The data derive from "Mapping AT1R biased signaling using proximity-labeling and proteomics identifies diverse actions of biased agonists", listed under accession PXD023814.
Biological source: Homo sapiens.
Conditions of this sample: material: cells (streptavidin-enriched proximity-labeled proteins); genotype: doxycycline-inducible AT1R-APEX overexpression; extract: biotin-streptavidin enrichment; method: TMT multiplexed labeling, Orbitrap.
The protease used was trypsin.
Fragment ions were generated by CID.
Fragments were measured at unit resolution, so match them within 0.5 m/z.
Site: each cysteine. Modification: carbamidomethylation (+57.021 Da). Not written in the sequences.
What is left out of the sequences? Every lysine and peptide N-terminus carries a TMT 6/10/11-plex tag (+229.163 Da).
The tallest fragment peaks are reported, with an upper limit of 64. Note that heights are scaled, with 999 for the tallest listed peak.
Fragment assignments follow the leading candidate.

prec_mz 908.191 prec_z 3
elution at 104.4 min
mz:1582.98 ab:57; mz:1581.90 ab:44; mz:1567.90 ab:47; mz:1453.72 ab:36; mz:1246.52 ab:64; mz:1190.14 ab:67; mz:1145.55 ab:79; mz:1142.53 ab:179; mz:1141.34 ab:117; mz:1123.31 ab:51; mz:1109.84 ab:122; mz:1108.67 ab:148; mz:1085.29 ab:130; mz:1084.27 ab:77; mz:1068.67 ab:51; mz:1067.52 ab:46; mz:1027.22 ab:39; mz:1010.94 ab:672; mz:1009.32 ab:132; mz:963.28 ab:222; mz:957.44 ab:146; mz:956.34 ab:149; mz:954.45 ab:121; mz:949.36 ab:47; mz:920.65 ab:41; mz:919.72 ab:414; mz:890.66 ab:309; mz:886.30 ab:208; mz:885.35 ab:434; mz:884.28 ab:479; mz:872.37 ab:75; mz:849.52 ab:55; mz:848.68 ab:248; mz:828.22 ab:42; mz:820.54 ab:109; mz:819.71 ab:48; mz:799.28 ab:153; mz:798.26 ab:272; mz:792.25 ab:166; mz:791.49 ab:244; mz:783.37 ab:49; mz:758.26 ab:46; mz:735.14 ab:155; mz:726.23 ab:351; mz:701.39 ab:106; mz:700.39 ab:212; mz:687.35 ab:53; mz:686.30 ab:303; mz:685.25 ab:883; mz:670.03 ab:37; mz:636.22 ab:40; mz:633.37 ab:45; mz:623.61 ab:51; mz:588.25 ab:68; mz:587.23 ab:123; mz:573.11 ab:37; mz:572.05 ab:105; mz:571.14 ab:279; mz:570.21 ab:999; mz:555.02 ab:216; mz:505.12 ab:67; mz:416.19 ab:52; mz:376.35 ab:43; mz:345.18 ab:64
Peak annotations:
345.18	y3
416.19	y4
555.02	b8++
570.21	y6
587.23	b3
685.25	y7
686.30	y7 isotope
700.39	b4
701.39	b4 isotope
791.49	b12++
798.26	y8
799.28	y8 isotope
884.28	b15++
885.35	y9
886.30	y9 isotope
919.72	b16++
956.34	y10
963.28	b17++ or y20++
1010.94	b18-H2O++
1108.67	b8
1109.84	b8 isotope
1141.34	y13
1581.90	b12
Best candidate: MIILPLVVCSLIGGAASLDPGALGR 99%
Formula: C119[13C]4H213N30[15N]O33S2; Bond coverage: 11 of 24; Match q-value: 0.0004; Observed mass: 2721.551 Da